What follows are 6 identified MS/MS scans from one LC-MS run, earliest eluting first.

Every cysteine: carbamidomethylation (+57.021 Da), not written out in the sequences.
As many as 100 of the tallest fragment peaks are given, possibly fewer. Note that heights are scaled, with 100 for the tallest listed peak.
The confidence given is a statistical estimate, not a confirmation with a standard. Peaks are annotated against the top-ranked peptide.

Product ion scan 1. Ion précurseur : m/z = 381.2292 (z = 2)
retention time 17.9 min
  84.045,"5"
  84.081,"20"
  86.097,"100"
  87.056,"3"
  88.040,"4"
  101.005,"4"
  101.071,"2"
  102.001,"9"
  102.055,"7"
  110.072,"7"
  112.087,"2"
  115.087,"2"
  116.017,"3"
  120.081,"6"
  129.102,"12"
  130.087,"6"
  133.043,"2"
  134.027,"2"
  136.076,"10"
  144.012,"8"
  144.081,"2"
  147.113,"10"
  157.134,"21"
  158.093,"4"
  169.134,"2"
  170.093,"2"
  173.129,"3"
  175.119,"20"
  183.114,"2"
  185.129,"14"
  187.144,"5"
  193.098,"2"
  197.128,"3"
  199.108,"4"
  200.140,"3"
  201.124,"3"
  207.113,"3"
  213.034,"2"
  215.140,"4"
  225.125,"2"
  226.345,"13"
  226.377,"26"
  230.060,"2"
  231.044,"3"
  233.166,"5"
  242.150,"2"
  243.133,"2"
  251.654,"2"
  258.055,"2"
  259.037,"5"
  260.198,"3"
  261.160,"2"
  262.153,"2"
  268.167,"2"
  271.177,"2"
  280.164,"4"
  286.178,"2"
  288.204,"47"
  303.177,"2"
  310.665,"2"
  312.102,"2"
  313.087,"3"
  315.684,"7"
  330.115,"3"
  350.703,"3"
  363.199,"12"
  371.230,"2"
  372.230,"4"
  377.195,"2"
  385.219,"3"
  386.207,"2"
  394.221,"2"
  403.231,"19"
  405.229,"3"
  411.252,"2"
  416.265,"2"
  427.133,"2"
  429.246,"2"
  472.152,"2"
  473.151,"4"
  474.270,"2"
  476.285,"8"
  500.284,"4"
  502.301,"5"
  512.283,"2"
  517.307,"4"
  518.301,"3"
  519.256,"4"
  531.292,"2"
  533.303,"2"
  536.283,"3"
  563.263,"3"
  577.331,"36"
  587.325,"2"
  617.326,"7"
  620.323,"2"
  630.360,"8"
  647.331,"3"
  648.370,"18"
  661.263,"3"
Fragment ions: 86.097 = Imm-L/I, 112.087 = Imm-R-NH3, 157.134 = a2, 158.093 = y1-NH3, 175.119 = y1, 185.129 = b2, 187.144 = int(TL-CO), 197.128 = int(TL-H2O), 215.140 = int(TL), 262.153 = y2, 268.167 = b3-H2O, 280.164 = y5-H2O++, 286.178 = b3, 315.684 = y6-H2O++, 363.199 = y3, 476.285 = y4, 577.331 = y5, 630.360 = y6-H2O, 648.370 = y6
Best match: LATLTSR
Assignment confidence: secure, 99%
Modifications: none
Calculated monoisotopic mass: 760.4443 Da
Error: -0.6 ppm
Protein's organism: Homo sapiens
Order not fixed by the main ion series: none

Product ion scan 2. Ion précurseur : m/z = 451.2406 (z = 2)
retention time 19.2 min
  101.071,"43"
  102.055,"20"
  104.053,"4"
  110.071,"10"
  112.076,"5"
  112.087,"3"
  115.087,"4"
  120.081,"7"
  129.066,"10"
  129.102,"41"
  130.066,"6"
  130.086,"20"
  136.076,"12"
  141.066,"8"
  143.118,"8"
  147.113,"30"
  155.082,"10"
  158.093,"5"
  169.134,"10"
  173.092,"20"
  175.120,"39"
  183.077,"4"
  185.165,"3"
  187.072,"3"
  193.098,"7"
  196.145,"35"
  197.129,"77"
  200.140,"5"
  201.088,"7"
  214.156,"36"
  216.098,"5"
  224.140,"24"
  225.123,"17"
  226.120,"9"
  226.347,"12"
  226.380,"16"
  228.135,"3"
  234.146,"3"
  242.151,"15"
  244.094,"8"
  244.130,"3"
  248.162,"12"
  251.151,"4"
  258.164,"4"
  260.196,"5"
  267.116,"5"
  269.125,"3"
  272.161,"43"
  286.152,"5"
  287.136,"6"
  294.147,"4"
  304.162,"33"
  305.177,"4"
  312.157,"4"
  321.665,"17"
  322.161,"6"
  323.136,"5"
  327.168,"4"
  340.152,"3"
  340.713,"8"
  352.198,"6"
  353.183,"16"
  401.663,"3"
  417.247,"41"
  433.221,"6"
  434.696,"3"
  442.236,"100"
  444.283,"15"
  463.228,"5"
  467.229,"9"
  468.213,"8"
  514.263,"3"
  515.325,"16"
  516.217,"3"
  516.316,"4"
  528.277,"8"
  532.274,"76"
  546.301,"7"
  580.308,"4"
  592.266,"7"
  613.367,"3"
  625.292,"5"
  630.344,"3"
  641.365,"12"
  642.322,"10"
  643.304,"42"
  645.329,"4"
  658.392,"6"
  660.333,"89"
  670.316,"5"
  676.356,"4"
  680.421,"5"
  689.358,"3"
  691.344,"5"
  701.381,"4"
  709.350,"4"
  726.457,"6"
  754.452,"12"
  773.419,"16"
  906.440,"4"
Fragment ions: 101.071 = a1, 102.055 = Imm-E, 112.087 = Imm-R-NH3, 158.093 = y1-NH3, 175.120 = y1, 214.156 = a2, 216.098 = int(QD-CO), 224.140 = b2-H2O, 225.123 = b2-NH3, 242.151 = b2, 244.094 = int(QD), 286.152 = y2-H2O, 287.136 = y2-NH3, 304.162 = y2, 321.665 = y5-H2O++, 322.161 = y5-NH3++, 352.198 = b3-H2O, 353.183 = b3-NH3, 417.247 = y3, 442.236 = p-H2O++, 467.229 = b4-H2O, 468.213 = b4-NH3, 514.263 = y4-H2O, 532.274 = y4, 580.308 = b5-H2O, 642.322 = y5-H2O, 643.304 = y5-NH3, 660.333 = y5, 709.350 = b6-H2O, 773.419 = y6
Best match: QLQDIER
Assignment confidence: secure, 99%
Modifications: none
Calculated monoisotopic mass: 900.4665 Da
Error: +0.2 ppm
Protein's organism: Homo sapiens
Order not fixed by the main ion series: none

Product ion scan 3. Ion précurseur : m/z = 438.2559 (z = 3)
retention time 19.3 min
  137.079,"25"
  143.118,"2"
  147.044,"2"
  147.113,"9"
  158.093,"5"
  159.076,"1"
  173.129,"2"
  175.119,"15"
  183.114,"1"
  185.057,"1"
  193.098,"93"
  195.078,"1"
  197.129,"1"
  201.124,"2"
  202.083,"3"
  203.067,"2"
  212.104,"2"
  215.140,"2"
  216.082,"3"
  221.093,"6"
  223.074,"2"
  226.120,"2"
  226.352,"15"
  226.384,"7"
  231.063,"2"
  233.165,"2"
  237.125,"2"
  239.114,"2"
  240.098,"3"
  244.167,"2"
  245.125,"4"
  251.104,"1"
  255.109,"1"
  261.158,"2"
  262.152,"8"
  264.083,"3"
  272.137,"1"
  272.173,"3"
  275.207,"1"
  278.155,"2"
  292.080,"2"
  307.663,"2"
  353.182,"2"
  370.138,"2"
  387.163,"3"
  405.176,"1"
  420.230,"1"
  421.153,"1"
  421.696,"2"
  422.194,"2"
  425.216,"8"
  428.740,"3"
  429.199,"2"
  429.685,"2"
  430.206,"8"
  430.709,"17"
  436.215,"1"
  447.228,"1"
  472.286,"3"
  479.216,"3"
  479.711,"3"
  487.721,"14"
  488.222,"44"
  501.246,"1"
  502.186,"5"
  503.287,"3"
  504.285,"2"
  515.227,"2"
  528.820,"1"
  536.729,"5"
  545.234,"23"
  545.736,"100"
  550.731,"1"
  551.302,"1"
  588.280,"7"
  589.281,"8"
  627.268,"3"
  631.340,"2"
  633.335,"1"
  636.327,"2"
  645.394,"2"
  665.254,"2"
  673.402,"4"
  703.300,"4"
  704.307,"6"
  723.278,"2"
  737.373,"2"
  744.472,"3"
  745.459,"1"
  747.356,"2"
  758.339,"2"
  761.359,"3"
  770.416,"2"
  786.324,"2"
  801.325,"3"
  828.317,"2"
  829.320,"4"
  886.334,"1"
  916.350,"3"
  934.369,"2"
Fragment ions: 147.113 = y1, 239.114 = b2-H2O, 240.098 = b2-NH3, 275.207 = y2, 353.182 = b3-NH3, 472.286 = y8++, 528.820 = y9++, 551.302 = b5-H2O, 645.394 = y5, 744.472 = y6
Best match: QQIAQVEQLKK
Assignment confidence: probable, 90%
Modifications: none
Calculated monoisotopic mass: 1311.7510 Da
Error: -3.9 ppm
Protein's organism: Homo sapiens
Order not fixed by the main ion series: A4-Q5, E7-L9

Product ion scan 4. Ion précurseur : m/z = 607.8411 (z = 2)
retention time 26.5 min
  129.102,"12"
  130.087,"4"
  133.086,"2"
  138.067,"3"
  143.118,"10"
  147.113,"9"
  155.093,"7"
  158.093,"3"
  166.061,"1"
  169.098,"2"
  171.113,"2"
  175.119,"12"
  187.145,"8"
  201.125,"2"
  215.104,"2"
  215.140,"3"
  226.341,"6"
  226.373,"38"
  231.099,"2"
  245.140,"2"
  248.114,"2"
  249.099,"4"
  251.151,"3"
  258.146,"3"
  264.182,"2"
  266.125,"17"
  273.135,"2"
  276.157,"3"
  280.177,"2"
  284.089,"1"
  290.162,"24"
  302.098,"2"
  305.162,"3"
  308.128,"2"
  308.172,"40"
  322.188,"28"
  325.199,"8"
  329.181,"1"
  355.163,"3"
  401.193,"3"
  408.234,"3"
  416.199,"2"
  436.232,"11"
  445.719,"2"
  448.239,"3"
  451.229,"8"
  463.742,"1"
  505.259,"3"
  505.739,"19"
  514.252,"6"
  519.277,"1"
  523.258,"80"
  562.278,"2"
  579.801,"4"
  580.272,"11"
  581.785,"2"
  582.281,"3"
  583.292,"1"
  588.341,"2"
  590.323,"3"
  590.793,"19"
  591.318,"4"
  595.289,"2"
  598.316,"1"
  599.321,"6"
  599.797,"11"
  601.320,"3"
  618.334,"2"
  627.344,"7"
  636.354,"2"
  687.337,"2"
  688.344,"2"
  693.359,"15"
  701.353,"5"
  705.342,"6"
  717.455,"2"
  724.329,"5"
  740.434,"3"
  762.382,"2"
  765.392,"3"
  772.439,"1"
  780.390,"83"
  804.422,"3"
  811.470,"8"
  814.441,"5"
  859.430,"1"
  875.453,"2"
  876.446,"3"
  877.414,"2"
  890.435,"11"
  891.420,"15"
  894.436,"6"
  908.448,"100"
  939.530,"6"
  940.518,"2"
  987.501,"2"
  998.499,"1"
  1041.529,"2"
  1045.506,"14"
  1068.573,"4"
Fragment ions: 129.102 = y1-H2O, 130.087 = y1-NH3, 147.113 = y1, 258.146 = y2-H2O, 276.157 = y2, 588.341 = y5, 627.344 = b5, 740.434 = b6, 811.470 = b7, 939.530 = b8, 1068.573 = b9
Best match: LRELDLAQEK
Assignment confidence: probable, 90%
Modifications: none
Calculated monoisotopic mass: 1213.6667 Da
Error: +0.8 ppm
Protein's organism: Homo sapiens
Order not fixed by the main ion series: L1-D5
Likely interfering peptide: GLHQSIEEFR (2+, m/z 608.31): 171.113 = b2, 175.119 = y1, 308.172 = b3, 322.188 = y2, 436.232 = b4, 451.229 = y3, 580.272 = y4, 636.354 = b6, 693.359 = y5, 765.392 = b7, 780.390 = y6, 894.436 = b8, 908.448 = y7, 1045.506 = y8

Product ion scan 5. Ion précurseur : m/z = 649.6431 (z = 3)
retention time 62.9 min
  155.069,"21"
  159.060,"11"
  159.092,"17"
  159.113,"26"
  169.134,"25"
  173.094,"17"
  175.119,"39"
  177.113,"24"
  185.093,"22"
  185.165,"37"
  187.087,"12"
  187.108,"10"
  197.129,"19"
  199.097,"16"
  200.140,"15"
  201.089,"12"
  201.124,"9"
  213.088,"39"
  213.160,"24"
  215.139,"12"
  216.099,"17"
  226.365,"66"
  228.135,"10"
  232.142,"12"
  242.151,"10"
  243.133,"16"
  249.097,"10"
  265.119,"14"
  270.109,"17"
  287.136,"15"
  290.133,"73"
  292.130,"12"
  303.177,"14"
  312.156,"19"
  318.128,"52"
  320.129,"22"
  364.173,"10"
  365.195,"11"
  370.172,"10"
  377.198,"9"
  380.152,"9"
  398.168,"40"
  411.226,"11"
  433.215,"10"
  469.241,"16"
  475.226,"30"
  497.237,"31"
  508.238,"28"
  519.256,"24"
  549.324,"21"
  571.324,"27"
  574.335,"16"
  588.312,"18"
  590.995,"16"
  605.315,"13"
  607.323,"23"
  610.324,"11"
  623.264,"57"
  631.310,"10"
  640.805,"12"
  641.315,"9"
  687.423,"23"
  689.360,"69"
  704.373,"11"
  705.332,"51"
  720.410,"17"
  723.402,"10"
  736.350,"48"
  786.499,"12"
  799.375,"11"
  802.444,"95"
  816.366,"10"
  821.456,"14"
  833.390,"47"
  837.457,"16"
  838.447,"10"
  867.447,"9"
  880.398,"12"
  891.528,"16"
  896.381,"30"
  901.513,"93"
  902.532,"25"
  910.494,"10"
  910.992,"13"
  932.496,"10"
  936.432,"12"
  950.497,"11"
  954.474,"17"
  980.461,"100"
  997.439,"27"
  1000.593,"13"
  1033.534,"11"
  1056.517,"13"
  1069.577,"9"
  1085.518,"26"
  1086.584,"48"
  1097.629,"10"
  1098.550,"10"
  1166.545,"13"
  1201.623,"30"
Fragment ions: 175.119 = y1, 200.140 = a2, 228.135 = b2, 365.195 = b3, 377.198 = y3, 411.226 = b7++, 508.238 = y4, 607.323 = b5, 623.264 = y5, 720.410 = b6, 736.350 = y6, 821.456 = b7, 896.381 = y7, 932.496 = b8-H2O, 950.497 = b8, 997.439 = y8, 1033.534 = b9-H2O
Best match: NLHLELTETCLDMMAR
Assignment confidence: secure, 99%
Modifications: only the fixed ones
Calculated monoisotopic mass: 1945.9060 Da
Error: +0.8 ppm
Protein's organism: Homo sapiens
Order not fixed by the main ion series: N1-L2, L4-E5, M14-A15

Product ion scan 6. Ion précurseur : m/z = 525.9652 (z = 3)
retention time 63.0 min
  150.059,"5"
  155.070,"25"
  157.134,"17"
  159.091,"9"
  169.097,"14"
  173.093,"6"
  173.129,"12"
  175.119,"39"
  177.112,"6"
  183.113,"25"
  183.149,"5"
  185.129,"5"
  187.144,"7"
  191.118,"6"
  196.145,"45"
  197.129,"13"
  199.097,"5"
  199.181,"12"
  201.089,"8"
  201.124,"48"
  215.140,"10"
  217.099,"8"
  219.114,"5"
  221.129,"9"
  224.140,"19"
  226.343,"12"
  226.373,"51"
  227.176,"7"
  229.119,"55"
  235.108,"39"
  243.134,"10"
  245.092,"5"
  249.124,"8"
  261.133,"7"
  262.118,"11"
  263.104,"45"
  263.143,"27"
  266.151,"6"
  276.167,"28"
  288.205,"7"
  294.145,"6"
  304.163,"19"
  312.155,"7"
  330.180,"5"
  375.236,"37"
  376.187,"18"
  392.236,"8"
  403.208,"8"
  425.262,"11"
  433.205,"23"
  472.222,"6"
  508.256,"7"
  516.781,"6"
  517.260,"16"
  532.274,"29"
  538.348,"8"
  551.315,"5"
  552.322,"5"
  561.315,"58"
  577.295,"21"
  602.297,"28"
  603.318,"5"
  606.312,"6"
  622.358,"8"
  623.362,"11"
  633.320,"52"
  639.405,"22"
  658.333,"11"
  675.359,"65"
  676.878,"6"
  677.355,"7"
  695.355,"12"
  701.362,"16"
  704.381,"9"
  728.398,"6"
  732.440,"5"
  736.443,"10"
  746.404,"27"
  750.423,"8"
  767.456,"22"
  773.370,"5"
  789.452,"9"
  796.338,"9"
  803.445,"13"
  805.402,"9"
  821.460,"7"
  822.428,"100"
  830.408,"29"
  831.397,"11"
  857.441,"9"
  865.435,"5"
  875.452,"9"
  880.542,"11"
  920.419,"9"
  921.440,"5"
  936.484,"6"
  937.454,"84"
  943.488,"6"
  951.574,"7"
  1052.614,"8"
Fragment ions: 175.119 = y1, 197.129 = a2, 288.205 = y2, 304.163 = b3-H2O, 376.187 = b4-NH3, 425.262 = y3, 538.348 = y4, 622.358 = y5-NH3, 639.405 = y5, 750.423 = y6-NH3, 767.456 = y6, 880.542 = y7, 951.574 = y8, 1052.614 = y9
Best match: [Gln->pyro-Glu]-QLPAMTALQTLHLR
Assignment confidence: probable, 90%
Modifications: cyclisation to pyroglutamate on the N-terminus
Calculated monoisotopic mass: 1574.8603 Da
Error: +8.5 ppm
Protein's organism: Homo sapiens
Order not fixed by the main ion series: Q1-M5
Likely interfering peptide: LDFNWVTR (2+, m/z 525.77): 229.119 = b2, 276.167 = y2, 375.236 = y3, 561.315 = y4, 675.359 = y5, 822.428 = y6, 937.454 = y7

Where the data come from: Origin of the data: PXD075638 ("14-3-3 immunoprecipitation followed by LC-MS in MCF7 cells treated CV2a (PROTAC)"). In terms of species, the sample is from Homo sapiens. Conditions of this sample: strain: MCF7; material: cells; extract: pan-14-3-3 immunoprecipitation. Proteolysis: trypsin. These are HCD spectra acquired on Orbitrap Exploris 480.